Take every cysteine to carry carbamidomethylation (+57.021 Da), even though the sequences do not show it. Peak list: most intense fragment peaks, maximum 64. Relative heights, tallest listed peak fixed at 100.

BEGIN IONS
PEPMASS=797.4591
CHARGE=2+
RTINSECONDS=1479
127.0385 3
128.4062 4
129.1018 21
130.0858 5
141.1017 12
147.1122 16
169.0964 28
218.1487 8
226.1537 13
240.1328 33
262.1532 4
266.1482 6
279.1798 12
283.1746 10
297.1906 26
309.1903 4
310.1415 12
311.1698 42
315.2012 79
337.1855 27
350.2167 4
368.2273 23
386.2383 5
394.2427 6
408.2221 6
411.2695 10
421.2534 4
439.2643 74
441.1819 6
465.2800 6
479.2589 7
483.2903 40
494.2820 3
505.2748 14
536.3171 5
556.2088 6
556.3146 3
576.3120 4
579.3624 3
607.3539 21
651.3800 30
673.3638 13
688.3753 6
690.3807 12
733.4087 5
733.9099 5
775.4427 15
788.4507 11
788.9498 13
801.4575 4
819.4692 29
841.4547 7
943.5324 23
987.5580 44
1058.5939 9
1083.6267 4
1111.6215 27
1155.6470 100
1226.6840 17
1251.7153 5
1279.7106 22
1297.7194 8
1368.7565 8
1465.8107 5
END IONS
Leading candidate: KPAAAPAPAPAPAPAPAK (confidence 99%)
PTMs: none; Chemical formula: C74H120N20O19; Precursor mass error: -0.1 ppm; Intensity explained: 90%; Cleavages seen: 14 of 17; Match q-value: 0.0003; Source protein: Myosin light chain 1/3, skeletal muscle isoform (Myl1, P05977); Position in protein: 9-26; Species: Mus musculus; Order not fixed by the main ion series: P8-A9, P10-A11, P12-A13
What each peak is: 129.1018 y_1-H2O; 130.0858 y_1-NH3; 141.1017 PA-CO internal; 147.1122 y_1; 169.0964 PA internal; 218.1487 y_2; 226.1537 b_2; 240.1328 PAA internal; 266.1482 PAP internal; 279.1798 b_3-H2O; 297.1906 b_3; 311.1698 PAAA internal; 315.2012 y_3; 337.1855 APAP internal; 350.2167 b_4-H2O; 368.2273 b_4; 386.2383 y_4; 408.2221 PAAAP internal; 411.2695 a_5; 421.2534 b_5-H2O; 439.2643 b_5; 479.2589 PAAAPA internal; 483.2903 y_5; 494.2820 y_11(2+); 505.2748 PAPAPA internal; 536.3171 b_6; 556.3146 b_13(2+); 579.3624 a_7; 607.3539 b_7; 651.3800 y_7; 733.4087 y_17(2+); 733.9099 y_17(2+) isotope; 775.4427 b_9; 788.4507 parent-H2O(2+); 788.9498 parent-NH3(2+); 819.4692 y_9; 943.5324 b_11; 987.5580 y_11; 1058.5939 y_12; 1083.6267 a_13; 1111.6215 b_13; 1155.6470 y_13; 1226.6840 y_14; 1251.7153 a_15; 1279.7106 b_15; 1297.7194 y_15; 1368.7565 y_16; 1465.8107 y_17

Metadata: The specimen is from Mus musculus. Sample details: strain: C57BL/6J; material: quadriceps muscle; extract: multiplexed kinase inhibitor bead enrichment. Peptides were generated by digestion with trypsin. Fragmentation was carried out by HCD, with Q Exactive HF as the instrument.